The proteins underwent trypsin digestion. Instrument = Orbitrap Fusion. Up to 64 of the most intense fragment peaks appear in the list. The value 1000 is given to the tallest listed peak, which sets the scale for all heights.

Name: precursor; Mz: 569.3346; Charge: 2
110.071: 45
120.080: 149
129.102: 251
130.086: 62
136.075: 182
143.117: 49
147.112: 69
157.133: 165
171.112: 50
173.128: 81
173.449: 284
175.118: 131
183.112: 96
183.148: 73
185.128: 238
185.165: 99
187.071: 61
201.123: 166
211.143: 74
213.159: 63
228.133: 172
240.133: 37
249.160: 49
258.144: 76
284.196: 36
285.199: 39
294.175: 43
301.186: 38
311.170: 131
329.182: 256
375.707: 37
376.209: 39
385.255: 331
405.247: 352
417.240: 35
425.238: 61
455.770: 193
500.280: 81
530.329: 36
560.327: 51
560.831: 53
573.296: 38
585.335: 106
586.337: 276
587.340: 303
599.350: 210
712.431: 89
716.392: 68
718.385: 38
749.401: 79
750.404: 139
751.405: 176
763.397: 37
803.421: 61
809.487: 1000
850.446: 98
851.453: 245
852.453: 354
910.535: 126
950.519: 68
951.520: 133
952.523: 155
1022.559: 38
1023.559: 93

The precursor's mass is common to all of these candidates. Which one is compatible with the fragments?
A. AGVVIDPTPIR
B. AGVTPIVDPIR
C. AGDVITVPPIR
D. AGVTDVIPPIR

B, AGVTPIVDPIR. The counts of b and y ions that match are 5 for A, 11 for B, 2 for C and 8 for D.

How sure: firm
Fragment ions:
175.118,y1+ +R
385.255,y3+ +PI
500.280,y4+ +D
599.350,y5+ +V
712.431,y6+ +I
809.487,y7+ +P
405.247,y7++
910.535,y8+ +T
455.770,y8++
228.133,b3+ +AGV
329.182,b4+ +T
311.170,b4-H2O+
301.186,a4+
560.327,p-H2O++
240.133,internal GVT-H2O
258.144,internal GVT
425.238,internal PIVD
560.831,p-H2O++ 13C